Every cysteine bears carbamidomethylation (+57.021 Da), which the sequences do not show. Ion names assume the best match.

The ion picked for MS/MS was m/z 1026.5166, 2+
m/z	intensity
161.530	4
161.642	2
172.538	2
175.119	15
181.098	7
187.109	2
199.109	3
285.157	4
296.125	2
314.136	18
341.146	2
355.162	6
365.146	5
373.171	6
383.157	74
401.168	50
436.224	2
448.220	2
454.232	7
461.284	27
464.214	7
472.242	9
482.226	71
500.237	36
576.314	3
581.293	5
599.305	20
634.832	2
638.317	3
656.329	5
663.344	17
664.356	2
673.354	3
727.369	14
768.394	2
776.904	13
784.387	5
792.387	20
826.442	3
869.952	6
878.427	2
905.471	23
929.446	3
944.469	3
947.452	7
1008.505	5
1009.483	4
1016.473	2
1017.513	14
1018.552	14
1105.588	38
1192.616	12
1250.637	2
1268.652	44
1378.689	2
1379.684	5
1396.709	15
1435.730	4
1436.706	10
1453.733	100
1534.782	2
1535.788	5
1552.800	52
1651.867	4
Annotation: 175.119: y1 | 461.284: y4 | 576.314: y5 | 663.344: y6 | 792.387: y7 | 905.471: y8 | 1018.552: y9 | 1105.588: y10 | 1268.652: y11 | 634.832: y11^2 | 1396.709: y12 | 1453.733: y13 | 727.369: y13^2 | 1552.800: y14 | 776.904: y14^2 | 1651.867: y15 | 826.442: y15^2 | 869.952: y16^2 | 199.109: b2 | 314.136: b3 | 401.168: b4 | 500.237: b5 | 599.305: b6 | 656.329: b7 | 784.387: b8 | 947.452: b9 | 1250.637: y11-H2O | 1378.689: y12-H2O | 1379.684: y12-NH3 | 1435.730: y13-H2O | 1436.706: y13-NH3 | 1534.782: y14-H2O | 1535.788: y14-NH3 | 768.394: y14-NH3^2 | 181.098: b2-H2O | 296.125: b3-H2O | 383.157: b4-H2O | 482.226: b5-H2O | 581.293: b6-H2O | 638.317: b7-H2O | 929.446: b9-H2O | 1016.473: b10-H2O | 373.171: a4 | 472.242: a5 | 1017.513: precursor-H2O^2 | 187.109: int. SV | 285.157: int. VGQ | 448.220: int. VGQY
Top hit: [+42.0106]-VGDSVVGQYSLLESDGTKR
Est. probability: 85%
Elemental formula: C87H142N24O33; Mass error: +0.7 ppm; Bonds covered: 15 of 18; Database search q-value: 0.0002; Protein match: Putative cuticle protein (BmorCPR63, C0H6Q5); Residues: 47-65; Species: Bombyx mori; Precursor neutral mass: 2051.019 Da

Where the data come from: organism=Bombyx mori. Conditions of this sample: material: whole animal; time: pupa, day 3 post-pupation; stage: pupa. Digestion of the proteins employed trypsin. Fragmentation was carried out by HCD, with Orbitrap Exploris 480 as the instrument.